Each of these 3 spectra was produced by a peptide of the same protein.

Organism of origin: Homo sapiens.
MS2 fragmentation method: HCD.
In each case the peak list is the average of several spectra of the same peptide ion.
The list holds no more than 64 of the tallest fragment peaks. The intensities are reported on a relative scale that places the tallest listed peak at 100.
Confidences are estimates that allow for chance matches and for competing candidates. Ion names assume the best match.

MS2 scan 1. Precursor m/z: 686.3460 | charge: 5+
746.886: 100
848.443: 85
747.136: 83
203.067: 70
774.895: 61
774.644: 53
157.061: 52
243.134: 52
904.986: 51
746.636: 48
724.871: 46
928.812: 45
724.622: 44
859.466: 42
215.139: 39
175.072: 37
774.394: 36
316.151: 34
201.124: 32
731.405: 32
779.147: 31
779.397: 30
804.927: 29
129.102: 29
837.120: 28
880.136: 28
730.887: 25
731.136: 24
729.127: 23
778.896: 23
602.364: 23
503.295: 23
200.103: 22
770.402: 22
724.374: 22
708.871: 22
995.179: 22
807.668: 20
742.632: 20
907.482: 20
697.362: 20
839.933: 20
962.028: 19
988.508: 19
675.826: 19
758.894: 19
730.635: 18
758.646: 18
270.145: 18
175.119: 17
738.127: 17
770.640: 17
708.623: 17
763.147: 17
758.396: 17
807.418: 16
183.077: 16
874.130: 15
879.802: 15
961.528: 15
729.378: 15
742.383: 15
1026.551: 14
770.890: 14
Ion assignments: 175.119 is y(1) +R; 503.295 is y(4) +NTL; 602.364 is y(5) +V; 731.405 is y(6) +E; 859.466 is y(7) +Q; 988.508 is y(8) +E; 804.927 is y(13)^2; 848.443 is y(14)^2 +S; 904.986 is y(15)^2 +L; 961.528 is y(16)^2 +L; 879.802 is y(22)^3; 928.812 is y(23)^3 +M[Oxidation]; 995.179 is y(25)^3 +AQ; 203.067 is b(2) +SD; 316.151 is b(3) +L; 675.826 is y(11)-NH3^2; 839.933 is y(14)-NH3^2; 175.072 is a(2); 880.136 is y(22)^3 iso1; 962.028 is y(16)^2 iso1
Peptide matches:
- SDLEAQM[Oxidation]ESLKEELLSLKQNHEQEVNTLR (confident)

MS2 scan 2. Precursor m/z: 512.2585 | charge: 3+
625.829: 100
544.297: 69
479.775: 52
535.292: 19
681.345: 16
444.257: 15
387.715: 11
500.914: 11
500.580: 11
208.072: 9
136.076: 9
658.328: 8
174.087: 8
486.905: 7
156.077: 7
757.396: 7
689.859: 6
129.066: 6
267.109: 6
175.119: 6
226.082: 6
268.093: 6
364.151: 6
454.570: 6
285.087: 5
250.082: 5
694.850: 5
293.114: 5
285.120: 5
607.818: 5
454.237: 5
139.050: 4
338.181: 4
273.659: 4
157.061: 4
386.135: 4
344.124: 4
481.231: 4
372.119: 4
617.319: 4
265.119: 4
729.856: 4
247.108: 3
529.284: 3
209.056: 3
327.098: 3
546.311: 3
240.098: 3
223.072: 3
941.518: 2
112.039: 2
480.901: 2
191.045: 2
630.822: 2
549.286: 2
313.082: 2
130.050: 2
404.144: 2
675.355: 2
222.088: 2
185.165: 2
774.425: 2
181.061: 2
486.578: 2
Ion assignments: 175.119 is y(1) +R; 546.311 is y(4) +TNR; 273.659 is y(4)^2; 675.355 is y(5) +E; 338.181 is y(5)^2; 774.425 is y(6) +V; 387.715 is y(6)^2; 444.257 is y(7)^2 +L; 479.775 is y(8)^2 +A; 544.297 is y(9)^2 +E; 625.829 is y(10)^2 +Y; 689.859 is y(11)^2 +Q; 157.061 is b(1) +[Acetyl]-N; 285.120 is b(2) +Q; 529.284 is y(4)-NH3; 658.328 is y(5)-NH3; 757.396 is y(6)-NH3; 941.518 is y(8)-NH3; 535.292 is y(9)-H2O^2; 617.319 is y(10)-NH3^2; 681.345 is y(11)-NH3^2; 267.109 is b(2)-H2O; 268.093 is b(2)-NH3; 129.066 is a(1); 265.119 is YE-CO internal; 293.114 is YE internal; 364.151 is YEA internal; 136.076 is imm(Y)
Peptide matches:
- [Acetyl]-NQYEALVETNRR (confident)

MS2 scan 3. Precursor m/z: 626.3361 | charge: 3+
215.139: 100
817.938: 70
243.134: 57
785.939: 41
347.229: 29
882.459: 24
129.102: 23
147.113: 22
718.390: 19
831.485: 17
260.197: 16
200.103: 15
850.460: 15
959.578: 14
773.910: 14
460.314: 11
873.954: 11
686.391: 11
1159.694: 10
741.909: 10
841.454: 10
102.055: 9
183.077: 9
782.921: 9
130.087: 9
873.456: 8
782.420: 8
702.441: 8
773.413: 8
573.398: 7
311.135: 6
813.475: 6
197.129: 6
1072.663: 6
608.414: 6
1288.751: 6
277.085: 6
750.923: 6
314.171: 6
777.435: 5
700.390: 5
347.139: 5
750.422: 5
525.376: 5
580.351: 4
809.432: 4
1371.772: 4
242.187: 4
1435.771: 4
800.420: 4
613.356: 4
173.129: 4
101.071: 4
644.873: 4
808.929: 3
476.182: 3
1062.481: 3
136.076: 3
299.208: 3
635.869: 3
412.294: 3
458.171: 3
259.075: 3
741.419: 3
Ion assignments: 147.113 is y(1) +K; 260.197 is y(2) +L; 347.229 is y(3) +S; 460.314 is y(4) +L; 573.398 is y(5) +L; 702.441 is y(6) +E; 831.485 is y(7) +E; 959.578 is y(8) +K; 1072.663 is y(9) +L; 1159.694 is y(10) +S; 580.351 is y(10)^2; 644.873 is y(11)^2 +E; 1435.771 is y(12) +M[Oxidation]; 718.390 is y(12)^2; 782.420 is y(13)^2 +Q; 817.938 is y(14)^2 +A; 882.459 is y(15)^2 +E; 243.134 is b(2) +LE; 314.171 is b(3) +A; 129.102 is y(1)-H2O; 130.087 is y(1)-NH3; 242.187 is y(2)-H2O; 813.475 is y(7)-H2O; 635.869 is y(11)-H2O^2; 1371.772 is y(12)-CH4SO; 686.391 is y(12)-CH4SO^2; 750.422 is y(13)-CH4SO^2; 773.413 is y(13)-H2O^2; 773.910 is y(13)-NH3^2; 785.939 is y(14)-CH4SO^2; 808.929 is y(14)-H2O^2; 850.460 is y(15)-CH4SO^2; 873.456 is y(15)-H2O^2; 873.954 is y(15)-NH3^2; 215.139 is a(2); 200.103 is AQ internal; 259.075 is M[Oxidation]E-H2O internal; 277.085 is M[Oxidation]E internal; 347.139 is AQM[Oxidation] internal; 476.182 is EAQM[Oxidation] internal; 101.071 is imm(Q); 102.055 is imm(E); 750.923 is y(13)-CH4SO^2 iso1; 782.921 is y(13)^2 iso1; 809.432 is y(14)-H2O^2 iso1
Peptide matches:
- LEAQM[Oxidation]ESLKEELLSLK (confident)

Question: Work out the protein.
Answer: Keratin, type I cuticular Ha3-II (KRT33B, Q14525).

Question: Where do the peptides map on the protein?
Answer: SDLEAQMESLKEELLSLKQNHEQEVNTLR (174-202), LEAQMESLKEELLSLK (176-191), NQYEALVETNRR (230-241).

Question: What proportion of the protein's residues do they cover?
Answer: 10% (41 of 404 residues).